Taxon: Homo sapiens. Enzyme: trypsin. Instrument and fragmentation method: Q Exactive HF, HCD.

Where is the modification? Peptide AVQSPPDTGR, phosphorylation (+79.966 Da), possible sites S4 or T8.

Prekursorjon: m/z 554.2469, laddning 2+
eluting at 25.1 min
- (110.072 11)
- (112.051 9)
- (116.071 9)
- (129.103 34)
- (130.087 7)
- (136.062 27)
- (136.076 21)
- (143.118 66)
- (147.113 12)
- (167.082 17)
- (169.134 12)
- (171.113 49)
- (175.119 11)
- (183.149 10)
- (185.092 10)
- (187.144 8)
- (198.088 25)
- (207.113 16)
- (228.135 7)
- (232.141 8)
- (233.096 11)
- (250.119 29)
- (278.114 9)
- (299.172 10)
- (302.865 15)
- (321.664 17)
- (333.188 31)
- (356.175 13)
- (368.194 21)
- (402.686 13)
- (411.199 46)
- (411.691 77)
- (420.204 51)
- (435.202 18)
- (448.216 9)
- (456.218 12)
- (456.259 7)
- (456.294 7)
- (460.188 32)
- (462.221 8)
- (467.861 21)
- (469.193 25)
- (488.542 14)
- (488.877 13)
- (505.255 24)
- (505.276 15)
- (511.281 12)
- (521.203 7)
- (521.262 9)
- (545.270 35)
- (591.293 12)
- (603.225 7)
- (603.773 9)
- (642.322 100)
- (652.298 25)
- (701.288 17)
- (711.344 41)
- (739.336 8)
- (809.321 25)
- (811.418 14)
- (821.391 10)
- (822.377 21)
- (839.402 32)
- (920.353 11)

The site that agrees with y3 at 333.188, y5 at 545.270 and y6 at 642.322 is S4 and not T8. The answer is S4, corresponding to AVQS(ph)PPDTGR.

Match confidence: 99%
Assigned peaks:
* 175.12 = y1
* 232.14 = y2
* 333.19 = y3
* 448.22 = y4
* 545.27 = y5
* 642.32 = y6
* 321.66 = y6^2+
* 809.32 = y7
* 469.19 = y8^2+
* 171.11 = b2
* 299.17 = b3
* 711.34 = y7-H3PO4
* 356.18 = y7-H3PO4^2+
* 839.40 = y8-H3PO4
* 920.35 = y8-NH3
* 420.20 = y8-H3PO4^2+
* 460.19 = y8-H2O^2+
* 368.19 = b4-H3PO4
* 143.12 = a2
* 505.26 = precursor-H3PO4^2+
* 228.14 = VQ internal